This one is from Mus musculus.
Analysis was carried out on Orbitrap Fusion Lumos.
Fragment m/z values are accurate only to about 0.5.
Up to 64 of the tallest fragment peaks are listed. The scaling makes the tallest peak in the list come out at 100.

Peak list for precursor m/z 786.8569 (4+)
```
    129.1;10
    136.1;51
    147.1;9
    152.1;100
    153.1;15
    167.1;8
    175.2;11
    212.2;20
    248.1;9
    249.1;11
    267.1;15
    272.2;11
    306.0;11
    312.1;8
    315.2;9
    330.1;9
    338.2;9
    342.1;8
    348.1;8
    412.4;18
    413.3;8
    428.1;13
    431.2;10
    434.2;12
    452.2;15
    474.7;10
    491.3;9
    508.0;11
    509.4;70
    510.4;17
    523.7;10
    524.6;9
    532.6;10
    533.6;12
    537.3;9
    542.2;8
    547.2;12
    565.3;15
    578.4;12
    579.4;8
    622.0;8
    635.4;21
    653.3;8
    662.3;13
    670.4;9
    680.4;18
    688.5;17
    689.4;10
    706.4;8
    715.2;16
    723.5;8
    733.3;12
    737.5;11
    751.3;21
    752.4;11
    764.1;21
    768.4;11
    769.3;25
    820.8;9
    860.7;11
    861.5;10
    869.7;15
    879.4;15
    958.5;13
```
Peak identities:
129.1	y1-H2O
147.1	y1
249.1	b2-H2O
267.1	b2
315.2	y3
338.2	b3
412.4	y4
434.2	b4-H2O
452.2	b4
491.3	y5-H2O
509.4	y5
510.4	y5+i
565.3	b5
578.4	y6-H3PO4
662.3	b6-H2O
680.4	b6
706.4	y7-H3PO4
733.3	b7-H2O
751.3	b7
752.4	b7+i
879.4	b8
958.5	y9
Call: EHANIDAQSGSQAPNPSTTIS(ph)PGKS(ph)PPPAK - uncertain / EHANIDAQSGSQAPNPSTT(ph)ISPGKS(ph)PPPAK - outside chance / EHANIDAQSGSQAPNPS(ph)TTISPGKS(ph)PPPAK - outside chance / EHANIDAQSGSQAPNPST(ph)TISPGKS(ph)PPPAK - outside chance
Too few site-determining ions to place the modification firmly.
Species: Mus musculus; Observed mass: 3143.398 Da